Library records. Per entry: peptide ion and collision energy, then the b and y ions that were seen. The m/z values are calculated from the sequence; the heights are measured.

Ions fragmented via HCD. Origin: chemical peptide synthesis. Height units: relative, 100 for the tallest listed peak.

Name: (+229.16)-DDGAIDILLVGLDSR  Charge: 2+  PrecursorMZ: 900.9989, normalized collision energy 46
175.119 22 y1
262.151 100 y2
345.197 17 b1
377.178 4 y3
460.224 30 b2
490.262 1 y4
517.246 15 b3
547.283 5 y5
588.283 27 b4
646.352 3 y6
701.367 8 b5
759.436 3 y7
816.394 61 b6
872.520 2 y8
929.478 13 b7
985.604 9 y9
1042.562 5 b8
1100.631 1 y10
1341.774 2 y13

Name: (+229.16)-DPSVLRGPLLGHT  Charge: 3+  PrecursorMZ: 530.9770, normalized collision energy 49
120.066 6 y1
257.124 10 y2
314.146 3 y3
345.197 100 b1
442.250 6 b2
449.271 16 b6^2+
477.782 15 b7^2+
526.309 9 b8^2+
529.282 33 b3
575.341 2 y11^2+
582.851 16 b9^2+
628.350 37 b4
639.393 4 b10^2+
667.903 3 b11^2+
741.434 13 b5
1149.674 2 y11

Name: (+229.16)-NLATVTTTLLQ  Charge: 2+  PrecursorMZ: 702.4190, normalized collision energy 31
147.076 100 y1
260.160 83 y2
344.213 5 b1
373.245 5 y3
528.334 15 b3
629.382 30 b4
728.450 73 b5
829.498 38 b6
930.546 18 b7
1031.593 35 b8
1144.677 22 b9
1257.762 12 b10

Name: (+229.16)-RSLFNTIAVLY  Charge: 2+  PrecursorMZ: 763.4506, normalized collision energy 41
182.081 11 y1
295.165 10 y2
386.271 4 b1
424.253 29 b5^2+
465.271 3 y4
474.777 100 b6^2+
531.319 70 b7^2+
566.837 69 b8^2+
586.387 2 b3
616.372 4 b9^2+
733.456 4 b4
847.499 19 b5
948.546 46 b6
1061.630 18 b7
1132.668 39 b8
1231.736 6 b9

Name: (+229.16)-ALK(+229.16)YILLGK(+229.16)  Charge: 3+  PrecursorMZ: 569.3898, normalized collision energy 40
301.207 41 b1
376.276 23 y1
386.278 52 b3^2+
386.778 15 y5^2+
414.291 25 b2
433.297 94 y2
467.810 100 b4^2+
468.310 40 y6^2+
524.352 94 b5^2+
546.381 79 y3
580.894 69 b6^2+
637.436 21 b7^2+
646.939 15 y7^2+
659.465 80 y4
665.947 7 b8^2+
703.481 17 y8^2+
771.549 13 b3
772.549 33 y5
934.613 17 b4
935.613 37 y6
1047.697 12 b5
1160.781 10 b6
1273.865 4 b7
1330.886 1 b8

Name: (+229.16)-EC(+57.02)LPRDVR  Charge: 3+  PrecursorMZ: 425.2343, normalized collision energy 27
175.119 5 y1
274.187 91 y2
359.213 3 b1
389.214 1 y3
443.244 2 b5^2+
458.245 3 y7^2+
500.758 100 b6^2+
519.243 6 b2
550.292 2 b7^2+
632.328 2 b3

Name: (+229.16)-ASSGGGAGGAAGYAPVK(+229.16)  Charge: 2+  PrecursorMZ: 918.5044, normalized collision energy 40
301.207 23 b1
376.276 67 y1
388.239 18 b2
475.271 12 b3
572.397 100 y3
589.314 10 b5
643.434 24 y4
646.336 16 b6
717.373 15 b7
774.394 10 b8
831.416 22 b9
863.519 10 y6
902.453 17 b10
973.490 22 b11
1030.511 30 b12
1062.615 7 y9
1193.575 26 b13
1264.612 19 b14

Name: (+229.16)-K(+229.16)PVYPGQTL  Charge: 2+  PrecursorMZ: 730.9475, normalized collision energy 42
132.102 13 y1
233.150 18 y2
361.208 2 y3
473.810 69 b4^2+
515.282 19 y5
522.336 4 b5^2+
550.847 22 b6^2+
587.428 100 b1
614.876 13 b7^2+
665.400 1 b8^2+
678.346 4 y6
684.481 10 b2
783.549 27 b3
874.467 1 y8
946.613 16 b4
1100.687 4 b6